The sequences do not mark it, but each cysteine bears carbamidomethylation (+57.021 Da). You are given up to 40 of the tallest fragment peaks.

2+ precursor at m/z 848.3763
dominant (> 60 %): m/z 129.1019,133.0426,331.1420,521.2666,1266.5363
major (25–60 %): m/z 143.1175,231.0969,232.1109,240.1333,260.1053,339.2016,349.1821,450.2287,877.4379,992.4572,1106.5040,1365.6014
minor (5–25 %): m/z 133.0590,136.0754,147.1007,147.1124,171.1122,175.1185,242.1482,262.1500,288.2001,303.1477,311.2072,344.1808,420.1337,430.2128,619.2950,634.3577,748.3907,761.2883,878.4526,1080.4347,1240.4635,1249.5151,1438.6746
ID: GICVCNDENLATSSR (50%) / GICVCNDENIATSSR (50%)
These differ only by I and L, which have the same mass.
Neutral mass: 1694.738 Da
Assignments (top candidate): 133.0426 imm. C(cam) | 331.1420 b3 | 1266.5363 y11 | 521.2666 y5 | 232.1109 int CV-CO | 450.2287 y4 | 1106.5040 y10 | 349.1821 y3 | 1365.6014 y12 | 143.1175 a2 | 260.1053 int CV | 877.4379 y8 | 992.4572 y9 | 171.1122 b2 | 748.3907 y7 | 175.1185 y1 | 262.1500 y2 | 420.1337 int CVC | 1249.5151 y11-NH3 | 430.2128 b4 | 303.1477 a3

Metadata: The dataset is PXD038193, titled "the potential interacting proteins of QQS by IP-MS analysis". The sample was sourced from Arabidopsis thaliana. Conditions of this sample: material: anthers; time: flower stage 12-15; genotype: QQS overexpression (35S:QQS-GFP); extract: anti-GFP immunoprecipitation. The digesting enzyme was trypsin. Fragmentation by HCD; spectra measured on LTQ.